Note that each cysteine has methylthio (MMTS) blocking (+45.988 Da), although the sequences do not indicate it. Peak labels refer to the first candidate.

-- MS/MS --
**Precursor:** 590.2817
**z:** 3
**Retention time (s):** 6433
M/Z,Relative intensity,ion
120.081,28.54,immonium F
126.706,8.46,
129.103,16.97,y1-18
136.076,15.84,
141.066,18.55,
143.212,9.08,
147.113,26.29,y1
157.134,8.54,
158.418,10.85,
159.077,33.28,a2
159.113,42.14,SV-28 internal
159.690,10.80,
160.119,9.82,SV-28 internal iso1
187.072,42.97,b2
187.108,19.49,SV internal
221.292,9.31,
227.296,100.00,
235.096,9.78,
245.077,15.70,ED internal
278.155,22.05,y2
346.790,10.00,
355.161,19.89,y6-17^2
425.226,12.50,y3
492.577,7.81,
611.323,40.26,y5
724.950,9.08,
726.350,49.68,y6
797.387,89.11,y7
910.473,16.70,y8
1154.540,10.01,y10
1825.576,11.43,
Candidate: GEISVEDEIADSVFMK
Chance of being right: 99%
Matched intensity: 67%
Backbone bonds with an ion: 9 of 15
Measured neutral mass: 1767.823 Da
Order not fixed by the main ion series: G1-E2, I3-E6, D7-E8, S12-V13

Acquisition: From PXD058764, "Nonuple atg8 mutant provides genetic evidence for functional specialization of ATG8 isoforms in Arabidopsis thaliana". Sample organism: Arabidopsis thaliana. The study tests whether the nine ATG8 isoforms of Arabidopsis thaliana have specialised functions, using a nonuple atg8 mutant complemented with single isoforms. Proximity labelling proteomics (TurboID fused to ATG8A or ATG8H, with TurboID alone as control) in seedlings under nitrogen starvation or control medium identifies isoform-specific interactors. Sample conditions: strain: Col-0; material: seedlings, 7-day-old; extract: streptavidin pull-down of biotinylated proteins, on-bead trypsin digest. Enzymatic digestion was performed using trypsin. The mass spectrometer used was Orbitrap Exploris 480, with HCD as the fragmentation method.